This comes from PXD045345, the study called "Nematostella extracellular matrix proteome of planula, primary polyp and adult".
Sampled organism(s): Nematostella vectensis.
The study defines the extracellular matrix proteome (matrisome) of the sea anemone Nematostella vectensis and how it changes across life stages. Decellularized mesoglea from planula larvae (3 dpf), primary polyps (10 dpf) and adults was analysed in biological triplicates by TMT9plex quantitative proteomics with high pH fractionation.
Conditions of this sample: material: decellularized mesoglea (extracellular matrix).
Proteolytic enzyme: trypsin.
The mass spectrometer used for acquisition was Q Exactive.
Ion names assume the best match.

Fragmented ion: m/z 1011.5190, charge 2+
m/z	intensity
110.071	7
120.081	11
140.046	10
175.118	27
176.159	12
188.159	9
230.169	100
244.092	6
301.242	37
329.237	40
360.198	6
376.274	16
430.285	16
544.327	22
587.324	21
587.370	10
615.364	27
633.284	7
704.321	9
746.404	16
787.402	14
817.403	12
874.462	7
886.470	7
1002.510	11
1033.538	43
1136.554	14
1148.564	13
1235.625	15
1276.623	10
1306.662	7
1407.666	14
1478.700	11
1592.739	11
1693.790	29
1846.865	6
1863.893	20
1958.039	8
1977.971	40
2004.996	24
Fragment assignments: y1 175.12, y3 360.20, y5 587.32, y7 787.40, y8 886.47, y9 1033.54, y10 1148.56, y11 1276.62, y12 1407.67, y13 1478.70, y14 1592.74, y15 1693.79, b1 329.24, b2 430.29, b3 544.33, b4 615.36, b5 746.40, b6 874.46, b8 1136.55, b9 1235.63, b10 1306.66, a1 301.24, a4 587.37, parent-18^2 1002.51, internal-QD 244.09, immonium F 120.08, cleaved tag 230.17
Ranked matches:
1. [+229.1629]-VTNAMQDFVAENLGQR - 0.99
Chemical formula: C83[13C]4H141N24[15N]O28S; Calculated monoisotopic mass: 2021.0203 Da; Precursor error: +1.5 ppm; Share of listed intensity explained: 75%; Cleavages seen: 13 of 15; Protein match: Dynein heavy chain (NEMVEDRAFT_v1g229146, A7S0Y2); Protein's organism: Nematostella vectensis; Residues the ladder does not order: N12-L13, G14-Q15